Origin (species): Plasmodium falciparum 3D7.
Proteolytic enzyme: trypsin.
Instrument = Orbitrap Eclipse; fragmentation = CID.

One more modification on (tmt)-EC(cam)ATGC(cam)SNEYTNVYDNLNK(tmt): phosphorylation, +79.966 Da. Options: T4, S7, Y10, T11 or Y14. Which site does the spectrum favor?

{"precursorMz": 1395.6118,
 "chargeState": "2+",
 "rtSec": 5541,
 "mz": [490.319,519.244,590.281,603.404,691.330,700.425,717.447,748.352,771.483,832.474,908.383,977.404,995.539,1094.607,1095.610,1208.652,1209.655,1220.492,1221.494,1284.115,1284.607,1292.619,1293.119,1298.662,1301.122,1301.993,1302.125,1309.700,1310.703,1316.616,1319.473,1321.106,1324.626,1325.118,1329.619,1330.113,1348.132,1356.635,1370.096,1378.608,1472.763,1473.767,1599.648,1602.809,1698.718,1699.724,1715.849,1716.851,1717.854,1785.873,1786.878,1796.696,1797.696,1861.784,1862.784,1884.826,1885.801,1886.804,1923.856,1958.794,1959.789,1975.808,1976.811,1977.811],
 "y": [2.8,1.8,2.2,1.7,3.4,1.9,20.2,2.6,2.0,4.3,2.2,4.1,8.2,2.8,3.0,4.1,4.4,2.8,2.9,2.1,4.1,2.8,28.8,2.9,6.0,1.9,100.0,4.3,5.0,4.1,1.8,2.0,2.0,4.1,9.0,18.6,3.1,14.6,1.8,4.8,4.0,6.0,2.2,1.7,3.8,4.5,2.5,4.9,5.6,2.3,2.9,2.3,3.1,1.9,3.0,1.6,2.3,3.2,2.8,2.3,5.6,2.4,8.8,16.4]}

On the basis of b4 at 691.330, b5 at 748.352 and b6 at 908.383, the site that fits is S7, not T4. y10 at 1472.763 and y12 at 1715.849 will fit S7 but will not fit Y10. The fragment evidence, y9 at 1309.700, y10 at 1472.763 and y12 at 1715.849, agrees with S7 but not with T11. Modified at S7: (tmt)-EC(cam)ATGC(cam)S(ph)NEYTNVYDNLNK(tmt).

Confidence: 99%
Peaks accounted for: y2 (490.319), b2 (519.244), b3 (590.281), y3 (603.404), b4 (691.330), y4-NH3 (700.425), y4 (717.447), b5 (748.352), y5 (832.474), b6 (908.383), b7-H3PO4 (977.404), y6 (995.539), y7 (1094.607), y7 M+1 (1095.610), y8 (1208.652), y8 M+1 (1209.655), b9-H3PO4 (1220.492), b9-H3PO4 M+1 (1221.494), y9 (1309.700), y9 M+1 (1310.703), y10 (1472.763), y10 M+1 (1473.767), y12 (1715.849), y12 M+1 (1716.851), y12 M+2 (1717.854), b15-H3PO4 (1975.808)